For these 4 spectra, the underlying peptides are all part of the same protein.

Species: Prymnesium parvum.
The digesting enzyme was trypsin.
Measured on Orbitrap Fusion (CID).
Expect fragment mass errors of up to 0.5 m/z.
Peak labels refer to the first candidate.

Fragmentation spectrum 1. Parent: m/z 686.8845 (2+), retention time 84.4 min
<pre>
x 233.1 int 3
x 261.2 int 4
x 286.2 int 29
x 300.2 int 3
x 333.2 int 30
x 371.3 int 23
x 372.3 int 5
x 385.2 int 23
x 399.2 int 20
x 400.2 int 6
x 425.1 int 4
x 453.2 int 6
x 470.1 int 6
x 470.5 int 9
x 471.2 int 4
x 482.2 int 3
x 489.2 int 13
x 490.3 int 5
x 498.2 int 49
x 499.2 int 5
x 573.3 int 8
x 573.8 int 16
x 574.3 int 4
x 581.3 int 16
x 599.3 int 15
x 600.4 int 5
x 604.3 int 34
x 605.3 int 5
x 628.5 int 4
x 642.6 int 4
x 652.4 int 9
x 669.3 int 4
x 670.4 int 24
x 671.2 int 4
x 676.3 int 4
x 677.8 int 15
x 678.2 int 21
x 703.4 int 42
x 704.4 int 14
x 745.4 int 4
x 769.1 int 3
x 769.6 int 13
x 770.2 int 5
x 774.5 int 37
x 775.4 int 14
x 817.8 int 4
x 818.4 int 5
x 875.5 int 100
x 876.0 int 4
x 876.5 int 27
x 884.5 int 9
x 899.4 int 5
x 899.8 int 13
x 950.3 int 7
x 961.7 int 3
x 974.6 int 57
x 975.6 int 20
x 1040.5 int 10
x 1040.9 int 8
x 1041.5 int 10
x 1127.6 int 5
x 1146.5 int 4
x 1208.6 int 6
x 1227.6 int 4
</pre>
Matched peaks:
875.5  y9
974.6  y10
498.2  b5
703.4  y7
774.5  y8
604.3  y6
333.2  y3
286.2  b3
670.4  b7
371.3  a4
678.2  p-H2O^2+
399.2  b4
975.6  y10 iso1
581.3  b6-H2O
599.3  b6
704.4  y7 iso1
775.4  y8 iso1
489.2  y5
769.6  b8
1040.5  b11
884.5  b9
652.4  b7-H2O
400.2  b4 iso1
1208.6  b13-H2O
605.3  y6 iso1
499.2  b5 iso1
1127.6  b12
600.4  b6 iso1
490.3  y5 iso1
671.2  b7 iso1
Top hit: IGDIVTAVDGVSVK (confidence 99%)

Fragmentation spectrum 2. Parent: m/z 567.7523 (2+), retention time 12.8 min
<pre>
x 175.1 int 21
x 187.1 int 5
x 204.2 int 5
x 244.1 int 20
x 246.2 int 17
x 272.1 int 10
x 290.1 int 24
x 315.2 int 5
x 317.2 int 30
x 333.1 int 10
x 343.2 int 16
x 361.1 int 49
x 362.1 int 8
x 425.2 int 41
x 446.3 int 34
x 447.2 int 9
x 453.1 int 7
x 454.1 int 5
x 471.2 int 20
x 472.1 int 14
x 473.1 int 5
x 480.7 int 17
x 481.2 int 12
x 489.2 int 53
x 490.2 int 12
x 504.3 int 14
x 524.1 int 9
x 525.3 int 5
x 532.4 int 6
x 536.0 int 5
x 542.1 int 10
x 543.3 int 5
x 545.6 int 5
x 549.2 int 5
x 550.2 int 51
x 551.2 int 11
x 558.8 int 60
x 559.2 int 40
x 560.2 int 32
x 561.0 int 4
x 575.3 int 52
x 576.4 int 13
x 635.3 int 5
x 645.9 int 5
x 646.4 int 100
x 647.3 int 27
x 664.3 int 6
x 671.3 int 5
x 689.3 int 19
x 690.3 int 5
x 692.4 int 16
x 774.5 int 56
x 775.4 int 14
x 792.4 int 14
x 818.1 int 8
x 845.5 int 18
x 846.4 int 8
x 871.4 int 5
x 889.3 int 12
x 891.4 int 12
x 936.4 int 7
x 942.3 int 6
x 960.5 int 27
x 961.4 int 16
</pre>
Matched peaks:
646.4  y6
558.8  p-H2O^2+
774.5  y7
489.2  b5
575.3  y5
361.1  b4
446.3  y4
317.2  y3
960.5  y9 or b10
647.3  y6 iso1
290.1  b3
175.1  b2 or y1
471.2  b5-H2O
689.3  b7
845.5  y8
246.2  y2
343.2  b4-H2O
775.4  y7 iso1
576.4  y5 iso1
490.2  b5 iso1
889.3  b9
333.1  a4
272.1  b3-H2O
447.2  y4 iso1
846.4  y8 iso1
362.1  b4 iso1
532.4  a6
690.3  b7 iso1
871.4  b9-H2O
671.3  b7-H2O
Top hit: SSDAQAEEAAR (confidence 99%)

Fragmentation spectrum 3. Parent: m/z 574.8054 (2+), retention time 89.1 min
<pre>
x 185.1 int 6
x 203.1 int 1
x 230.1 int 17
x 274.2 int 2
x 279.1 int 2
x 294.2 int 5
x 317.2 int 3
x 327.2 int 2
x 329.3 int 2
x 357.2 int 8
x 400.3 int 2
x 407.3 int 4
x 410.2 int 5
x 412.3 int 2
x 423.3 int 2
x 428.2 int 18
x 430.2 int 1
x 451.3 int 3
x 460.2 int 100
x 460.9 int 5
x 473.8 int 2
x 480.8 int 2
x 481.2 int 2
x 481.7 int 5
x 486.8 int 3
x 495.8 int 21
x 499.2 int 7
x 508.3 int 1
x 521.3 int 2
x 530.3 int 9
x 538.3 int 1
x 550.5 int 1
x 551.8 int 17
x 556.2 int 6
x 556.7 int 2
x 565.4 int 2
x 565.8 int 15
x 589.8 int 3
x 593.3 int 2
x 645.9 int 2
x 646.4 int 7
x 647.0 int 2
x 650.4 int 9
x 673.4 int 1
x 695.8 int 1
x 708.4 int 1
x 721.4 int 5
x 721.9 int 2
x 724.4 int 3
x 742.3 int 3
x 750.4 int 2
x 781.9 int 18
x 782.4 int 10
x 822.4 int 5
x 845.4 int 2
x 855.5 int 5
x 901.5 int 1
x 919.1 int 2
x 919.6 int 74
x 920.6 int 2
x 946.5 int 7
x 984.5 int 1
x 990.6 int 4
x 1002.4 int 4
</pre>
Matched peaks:
460.2  y8^2+
919.6  y8
495.8  y9^2+
428.2  b5
230.1  b3
565.8  p-H2O^2+
650.4  y5
499.2  b6
556.2  b7
822.4  y7
721.4  y6
855.5  b9
294.2  y2
410.2  b5-H2O
407.3  y3
1002.4  b10
990.6  y9
724.4  b8-H2O
742.3  b8
486.8  y9-H2O^2+
451.3  y8-H2O^2+
920.6  y8 iso1
Top hit: TGAPTAGWLFK (confidence 99%)

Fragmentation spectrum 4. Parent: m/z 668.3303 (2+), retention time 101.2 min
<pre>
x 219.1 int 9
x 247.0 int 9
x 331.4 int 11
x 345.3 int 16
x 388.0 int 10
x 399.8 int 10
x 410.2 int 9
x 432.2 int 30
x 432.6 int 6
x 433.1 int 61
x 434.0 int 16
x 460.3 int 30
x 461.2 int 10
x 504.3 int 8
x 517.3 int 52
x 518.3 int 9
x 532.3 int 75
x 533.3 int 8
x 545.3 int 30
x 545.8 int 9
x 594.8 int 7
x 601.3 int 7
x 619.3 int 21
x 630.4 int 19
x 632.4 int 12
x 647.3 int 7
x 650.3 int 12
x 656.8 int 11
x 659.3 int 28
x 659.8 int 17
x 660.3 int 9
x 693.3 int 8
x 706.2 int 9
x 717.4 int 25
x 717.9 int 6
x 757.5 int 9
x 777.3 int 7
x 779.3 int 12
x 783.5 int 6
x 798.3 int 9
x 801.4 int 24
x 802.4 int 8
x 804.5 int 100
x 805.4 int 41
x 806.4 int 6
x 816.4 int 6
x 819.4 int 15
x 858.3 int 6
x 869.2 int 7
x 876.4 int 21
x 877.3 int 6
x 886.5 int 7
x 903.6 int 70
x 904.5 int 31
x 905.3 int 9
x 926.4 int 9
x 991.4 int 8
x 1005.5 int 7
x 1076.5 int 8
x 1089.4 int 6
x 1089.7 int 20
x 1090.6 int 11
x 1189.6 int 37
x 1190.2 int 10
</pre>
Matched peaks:
804.5  y8
532.3  b4
903.6  y9
433.1  b3
517.3  y5
805.4  y8 iso1
1189.6  b11
904.5  y9 iso1
460.3  y4
545.3  y10^2+
659.3  p-H2O^2+
717.4  y7
801.4  b7-H2O
876.4  b8
619.3  b5
1089.7  y10
630.4  y6
434.0  b3 iso1
819.4  b7
331.4  y3
1090.6  y10 iso1
461.2  y4 iso1
518.3  y5 iso1
706.2  b6
219.1  a2
247.0  b2
1076.5  b10
533.3  b4 iso1
504.3  a4
601.3  b5-H2O
1005.5  b9
886.5  y9-NH3
877.3  b8 iso1
858.3  b8-H2O
Top hit: DMWVSSIGEAIK (confidence 99%)

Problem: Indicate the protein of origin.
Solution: Uncharacterized protein (AB1Y20_023197, A0AB34JER7).

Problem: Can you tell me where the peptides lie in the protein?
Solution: SSDAQAEEAAR (934-944), IGDIVTAVDGVSVK (1028-1041), TGAPTAGWLFK (1206-1216), DMWVSSIGEAIK (1316-1327).

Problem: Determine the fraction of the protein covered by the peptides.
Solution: 48 of 1416 amino acid residues (3%).